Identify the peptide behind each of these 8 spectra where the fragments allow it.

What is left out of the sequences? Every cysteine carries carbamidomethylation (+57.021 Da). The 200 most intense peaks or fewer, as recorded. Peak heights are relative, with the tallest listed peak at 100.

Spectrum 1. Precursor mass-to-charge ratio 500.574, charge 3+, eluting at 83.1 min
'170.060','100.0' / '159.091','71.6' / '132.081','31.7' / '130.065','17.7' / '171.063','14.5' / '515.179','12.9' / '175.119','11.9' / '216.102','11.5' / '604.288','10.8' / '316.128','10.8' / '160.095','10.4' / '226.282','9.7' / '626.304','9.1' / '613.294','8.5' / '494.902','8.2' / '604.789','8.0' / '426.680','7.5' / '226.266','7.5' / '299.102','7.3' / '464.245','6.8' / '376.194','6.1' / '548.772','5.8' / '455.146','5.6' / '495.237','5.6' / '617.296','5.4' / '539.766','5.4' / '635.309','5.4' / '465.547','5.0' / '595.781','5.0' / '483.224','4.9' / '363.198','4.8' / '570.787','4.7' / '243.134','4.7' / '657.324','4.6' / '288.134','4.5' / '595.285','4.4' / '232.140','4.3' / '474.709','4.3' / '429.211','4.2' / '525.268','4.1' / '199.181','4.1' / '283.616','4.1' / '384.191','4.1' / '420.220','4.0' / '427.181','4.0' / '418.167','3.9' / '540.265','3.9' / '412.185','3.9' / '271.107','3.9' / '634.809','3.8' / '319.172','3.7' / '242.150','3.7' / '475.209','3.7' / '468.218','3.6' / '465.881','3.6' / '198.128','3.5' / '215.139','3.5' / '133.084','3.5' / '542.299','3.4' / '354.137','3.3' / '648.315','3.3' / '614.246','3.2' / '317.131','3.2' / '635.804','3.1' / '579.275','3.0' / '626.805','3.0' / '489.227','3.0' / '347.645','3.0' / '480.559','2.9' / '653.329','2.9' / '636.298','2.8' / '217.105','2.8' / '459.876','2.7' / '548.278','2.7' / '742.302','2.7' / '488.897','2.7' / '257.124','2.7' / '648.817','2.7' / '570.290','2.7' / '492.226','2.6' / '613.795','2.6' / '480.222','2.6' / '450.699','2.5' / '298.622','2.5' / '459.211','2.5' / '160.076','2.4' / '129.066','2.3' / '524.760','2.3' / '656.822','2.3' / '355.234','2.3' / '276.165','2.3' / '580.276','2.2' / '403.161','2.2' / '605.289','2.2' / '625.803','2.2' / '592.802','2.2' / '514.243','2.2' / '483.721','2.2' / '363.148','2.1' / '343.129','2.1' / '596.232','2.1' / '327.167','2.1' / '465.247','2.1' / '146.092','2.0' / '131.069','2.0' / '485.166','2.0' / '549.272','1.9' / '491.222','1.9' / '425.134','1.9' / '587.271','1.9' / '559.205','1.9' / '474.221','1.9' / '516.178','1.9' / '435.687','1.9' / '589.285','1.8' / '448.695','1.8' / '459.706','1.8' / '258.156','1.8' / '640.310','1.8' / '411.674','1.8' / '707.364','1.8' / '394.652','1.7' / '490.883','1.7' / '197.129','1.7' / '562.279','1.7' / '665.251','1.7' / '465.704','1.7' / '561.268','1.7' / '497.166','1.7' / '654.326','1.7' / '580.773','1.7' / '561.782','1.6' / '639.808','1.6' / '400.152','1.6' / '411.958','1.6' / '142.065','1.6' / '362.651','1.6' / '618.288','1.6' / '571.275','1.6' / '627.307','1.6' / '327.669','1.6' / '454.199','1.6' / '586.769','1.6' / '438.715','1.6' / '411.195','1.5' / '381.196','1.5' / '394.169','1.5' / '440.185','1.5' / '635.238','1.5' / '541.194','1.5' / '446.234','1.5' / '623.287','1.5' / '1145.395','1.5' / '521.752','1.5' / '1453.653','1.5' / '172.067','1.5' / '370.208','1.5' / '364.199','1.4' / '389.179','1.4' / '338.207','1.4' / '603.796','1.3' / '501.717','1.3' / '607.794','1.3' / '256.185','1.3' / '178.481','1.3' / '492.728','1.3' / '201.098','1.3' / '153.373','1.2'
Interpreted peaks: -
Best candidate: unassigned

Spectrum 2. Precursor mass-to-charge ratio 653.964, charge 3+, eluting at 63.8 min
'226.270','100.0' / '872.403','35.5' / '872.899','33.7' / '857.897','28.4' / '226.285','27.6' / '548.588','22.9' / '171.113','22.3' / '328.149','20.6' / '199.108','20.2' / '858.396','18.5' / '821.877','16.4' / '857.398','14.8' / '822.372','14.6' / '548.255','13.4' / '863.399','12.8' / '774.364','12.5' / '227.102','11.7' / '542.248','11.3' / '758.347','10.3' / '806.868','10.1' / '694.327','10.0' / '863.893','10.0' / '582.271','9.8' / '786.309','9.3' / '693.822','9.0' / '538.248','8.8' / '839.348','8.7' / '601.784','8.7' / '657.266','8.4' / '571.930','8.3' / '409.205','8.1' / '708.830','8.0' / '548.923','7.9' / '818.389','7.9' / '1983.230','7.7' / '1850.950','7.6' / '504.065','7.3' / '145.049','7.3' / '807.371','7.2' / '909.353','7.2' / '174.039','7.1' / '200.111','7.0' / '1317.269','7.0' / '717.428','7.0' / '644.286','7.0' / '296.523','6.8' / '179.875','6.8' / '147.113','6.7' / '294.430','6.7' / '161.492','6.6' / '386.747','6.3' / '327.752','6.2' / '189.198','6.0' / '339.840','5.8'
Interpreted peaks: -
Best candidate: not identified

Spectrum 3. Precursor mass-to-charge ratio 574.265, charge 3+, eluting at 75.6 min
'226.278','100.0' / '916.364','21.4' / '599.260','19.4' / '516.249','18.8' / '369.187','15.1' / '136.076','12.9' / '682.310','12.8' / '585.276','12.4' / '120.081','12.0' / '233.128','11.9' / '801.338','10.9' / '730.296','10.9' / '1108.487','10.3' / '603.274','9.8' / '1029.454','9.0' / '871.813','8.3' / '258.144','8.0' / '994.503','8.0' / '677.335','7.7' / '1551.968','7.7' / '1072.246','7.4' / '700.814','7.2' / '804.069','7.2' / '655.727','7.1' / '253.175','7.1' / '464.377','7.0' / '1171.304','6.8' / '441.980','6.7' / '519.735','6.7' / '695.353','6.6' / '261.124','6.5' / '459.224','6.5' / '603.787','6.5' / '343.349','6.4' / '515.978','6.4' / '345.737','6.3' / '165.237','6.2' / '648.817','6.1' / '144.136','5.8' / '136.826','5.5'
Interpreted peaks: -
Best candidate: unknown

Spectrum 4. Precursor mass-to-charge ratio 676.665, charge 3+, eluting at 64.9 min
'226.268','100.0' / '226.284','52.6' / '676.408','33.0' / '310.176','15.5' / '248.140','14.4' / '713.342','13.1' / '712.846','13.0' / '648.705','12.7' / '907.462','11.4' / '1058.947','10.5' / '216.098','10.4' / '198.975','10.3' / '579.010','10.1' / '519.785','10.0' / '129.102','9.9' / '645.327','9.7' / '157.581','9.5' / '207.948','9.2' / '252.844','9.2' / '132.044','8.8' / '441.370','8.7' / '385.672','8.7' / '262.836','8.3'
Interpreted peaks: -
Best candidate: no reliable match

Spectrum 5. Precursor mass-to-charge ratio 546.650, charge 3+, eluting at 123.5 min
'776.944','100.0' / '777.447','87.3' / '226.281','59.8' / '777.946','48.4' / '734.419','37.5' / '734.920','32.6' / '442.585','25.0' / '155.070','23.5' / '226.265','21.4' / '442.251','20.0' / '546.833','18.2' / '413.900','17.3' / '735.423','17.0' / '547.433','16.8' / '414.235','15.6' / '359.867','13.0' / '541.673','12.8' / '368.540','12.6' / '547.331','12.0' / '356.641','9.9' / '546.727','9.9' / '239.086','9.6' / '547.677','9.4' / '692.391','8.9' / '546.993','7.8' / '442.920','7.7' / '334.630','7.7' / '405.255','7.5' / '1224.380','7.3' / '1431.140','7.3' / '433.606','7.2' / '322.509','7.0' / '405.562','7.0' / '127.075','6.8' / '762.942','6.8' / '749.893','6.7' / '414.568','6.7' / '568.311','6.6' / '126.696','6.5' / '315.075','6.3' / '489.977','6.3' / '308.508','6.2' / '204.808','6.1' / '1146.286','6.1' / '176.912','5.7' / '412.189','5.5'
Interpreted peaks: -
Best candidate: unassigned

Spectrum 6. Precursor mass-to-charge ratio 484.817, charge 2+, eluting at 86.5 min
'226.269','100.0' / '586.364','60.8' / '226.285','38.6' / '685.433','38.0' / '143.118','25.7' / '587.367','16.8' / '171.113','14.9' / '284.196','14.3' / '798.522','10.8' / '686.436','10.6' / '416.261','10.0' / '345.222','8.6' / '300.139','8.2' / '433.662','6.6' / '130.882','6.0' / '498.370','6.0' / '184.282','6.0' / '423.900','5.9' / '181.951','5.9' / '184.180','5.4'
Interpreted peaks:
345.222: y3
416.261: y4
586.364: y6
685.433: y7
798.522: y8
171.113: b2
284.196: b3
143.118: a2
587.367: y6 M+1
686.436: y7 M+1
Best candidate: GLLVGLALGR
Chance of being right: 0.95
Calculated mass: 967.6179 Da
Backbone bonds with an ion: 5 of 9
Protein match: GCF C-terminal domain-containing protein (CHLRE_06g269350v5, A0A2K3DN72)
Position in protein: 939-948
Protein's organism: Chlamydomonas reinhardtii

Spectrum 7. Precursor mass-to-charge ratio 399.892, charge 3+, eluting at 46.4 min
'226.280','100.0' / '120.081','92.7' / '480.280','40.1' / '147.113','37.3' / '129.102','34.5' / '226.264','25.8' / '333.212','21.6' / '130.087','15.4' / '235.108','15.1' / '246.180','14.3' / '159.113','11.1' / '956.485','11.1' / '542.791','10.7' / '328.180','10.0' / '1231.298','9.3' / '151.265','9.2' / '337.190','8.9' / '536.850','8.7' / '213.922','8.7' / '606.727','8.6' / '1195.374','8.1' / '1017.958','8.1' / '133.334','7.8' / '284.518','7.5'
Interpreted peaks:
147.113: y1
246.180: y2
333.212: y3
480.280: y4
956.485: y8
542.791: y9 2+
129.102: y1-H2O
130.087: y1-NH3
235.108: int. SF
120.081: Imm-F
Best candidate: IKQNSFFSVK
Chance of being right: 0.99
Calculated mass: 1196.6554 Da
Backbone bonds with an ion: 6 of 9
Protein match: DNA-directed RNA polymerase subunit beta N-terminal section (rpoB1, Q8HTL6)
Position in protein: 106-115
Protein's organism: Chlamydomonas reinhardtii

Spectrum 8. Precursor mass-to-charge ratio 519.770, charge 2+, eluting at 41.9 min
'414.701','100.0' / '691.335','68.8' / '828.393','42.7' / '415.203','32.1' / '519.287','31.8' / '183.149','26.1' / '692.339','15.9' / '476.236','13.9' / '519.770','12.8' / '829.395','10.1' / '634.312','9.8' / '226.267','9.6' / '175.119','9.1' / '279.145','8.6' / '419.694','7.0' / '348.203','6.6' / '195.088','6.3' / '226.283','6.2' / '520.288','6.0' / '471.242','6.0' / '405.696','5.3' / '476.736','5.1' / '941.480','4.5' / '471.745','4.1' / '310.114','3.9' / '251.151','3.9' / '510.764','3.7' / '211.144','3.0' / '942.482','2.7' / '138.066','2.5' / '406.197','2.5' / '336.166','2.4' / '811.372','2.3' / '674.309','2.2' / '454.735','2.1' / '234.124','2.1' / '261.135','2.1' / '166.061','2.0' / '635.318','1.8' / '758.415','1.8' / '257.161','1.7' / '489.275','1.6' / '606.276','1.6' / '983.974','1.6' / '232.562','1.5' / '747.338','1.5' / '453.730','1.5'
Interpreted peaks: -
Best candidate: unidentified

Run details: The study's record names Synechocystis sp. PCC 6803 and Chlamydomonas reinhardtii. The study identifies interaction partners of the chloroplast protein VIA1 and the thylakoid remodelling factor VIPP1, using FLAG and anti-VIPP1 co-immunoprecipitation with mass spectrometry in Chlamydomonas reinhardtii under standard and high light, in wild type and via1 backgrounds, with bead-only or untagged controls. A FLAG IP of a tagged VIA1 ortholog in Synechocystis sp. PCC 6803 tests conservation. Digest: trypsin. Frag. method: HCD.